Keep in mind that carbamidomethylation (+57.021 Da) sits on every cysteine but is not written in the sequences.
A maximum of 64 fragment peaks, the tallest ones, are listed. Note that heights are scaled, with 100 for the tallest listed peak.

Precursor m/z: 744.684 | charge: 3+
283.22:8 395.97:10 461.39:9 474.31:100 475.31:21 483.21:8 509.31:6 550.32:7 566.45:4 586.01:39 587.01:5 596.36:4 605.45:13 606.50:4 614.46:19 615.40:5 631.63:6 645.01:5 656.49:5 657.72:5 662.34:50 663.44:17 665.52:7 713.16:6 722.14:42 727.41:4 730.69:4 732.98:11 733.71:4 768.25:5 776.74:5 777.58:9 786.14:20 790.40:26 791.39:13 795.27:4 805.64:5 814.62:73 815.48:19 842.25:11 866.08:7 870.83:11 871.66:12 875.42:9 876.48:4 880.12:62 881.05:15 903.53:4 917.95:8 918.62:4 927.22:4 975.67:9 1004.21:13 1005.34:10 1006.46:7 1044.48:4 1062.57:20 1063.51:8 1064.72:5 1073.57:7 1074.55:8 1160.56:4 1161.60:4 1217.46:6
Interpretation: GPAGPP(+15.99)GPP(+15.99)GTSGPP(+15.99)GLQGMP(+15.99)GER
Estimated confidence: low
Other candidates: GPAGPP(+15.99)GP(+15.99)PGTSGPP(+15.99)GLQGMP(+15.99)GER [very low]
The peaks do not settle the modification site.
Precursor neutral mass: 2231.030 Da
Identified fragments (best match): 474.31 y(4) | 662.34 y(6) +GM | 790.40 y(7) +Q | 395.97 y(7)++ | 903.53 y(8) +L | 1073.57 y(10) +P(+15.99)G | 586.01 y(11)++ +P | 614.46 y(12)++ +G | 842.25 y(17)++ | 927.22 y(19)++ +P(+15.99)G | 975.67 y(20)++ +P | 1004.21 y(21)++ +G | 283.22 b(4) | 550.32 b(7) +PP(+15.99)G | 1062.57 b(13) | 665.52 b(16)++ +PP(+15.99)G | 722.14 b(17)++ +L | 786.14 b(18)++ +Q | 814.62 b(19)++ +G | 880.12 b(20)++ +M | 917.95 y(19)-H2O++ | 1044.48 b(13)-H2O | 656.49 b(16)-H2O++ | 605.45 y(5) or y(12)-H2O++ | 870.83 y(18)++ or b(20)-H2O++ | 663.44 y(6) M+1 | 791.39 y(7) M+1 | 1063.51 b(13) M+1

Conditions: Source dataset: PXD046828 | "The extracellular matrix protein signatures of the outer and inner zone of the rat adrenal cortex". Species: Rattus norvegicus. Decellularized ECM pellets solubilized in sodium deoxycholate, reduced, alkylated, trypsin digested, C18 desalted; EASY-nLC Reprosil C18-AQ 80 min gradient, LTQ-Orbitrap Velos positive DDA, CID top 21, label-free LFQ. Experimental condition: strain: Sprague-Dawley; extract: decellularized extracellular matrix; sex: female. The digesting enzyme was trypsin. Spectra were recorded on LTQ Orbitrap Velos using CID fragmentation. The fragment scans are low resolution (about ±0.5 m/z).